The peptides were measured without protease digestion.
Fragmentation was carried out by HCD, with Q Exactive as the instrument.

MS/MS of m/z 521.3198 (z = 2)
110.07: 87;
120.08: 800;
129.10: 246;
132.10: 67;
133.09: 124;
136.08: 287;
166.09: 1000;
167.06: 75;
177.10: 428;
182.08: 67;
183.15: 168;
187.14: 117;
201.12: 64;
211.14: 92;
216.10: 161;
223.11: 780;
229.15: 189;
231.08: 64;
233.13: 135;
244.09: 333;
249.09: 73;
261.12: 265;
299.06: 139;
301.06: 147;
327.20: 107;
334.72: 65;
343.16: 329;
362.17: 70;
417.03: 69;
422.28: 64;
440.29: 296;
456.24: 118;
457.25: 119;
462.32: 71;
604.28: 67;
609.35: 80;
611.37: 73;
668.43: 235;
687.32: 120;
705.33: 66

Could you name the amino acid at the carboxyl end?
Leucine or isoleucine (L/I).

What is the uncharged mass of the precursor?
Computed: 1040.625 Da. Method: (m/z − 1.00728) × 2.

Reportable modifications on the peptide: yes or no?
No reportable modification.

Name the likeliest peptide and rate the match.
- YPIPTKLPL - confident

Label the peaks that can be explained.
{"y1": 132.10, "imm(Y)": 136.08, "y2-H2O": 211.14, "y2": 229.15, "a2": 233.13, "b2": 261.12, "y6(2+)": 334.72, "y6": 668.43}

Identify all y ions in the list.
y1, y2 and y6.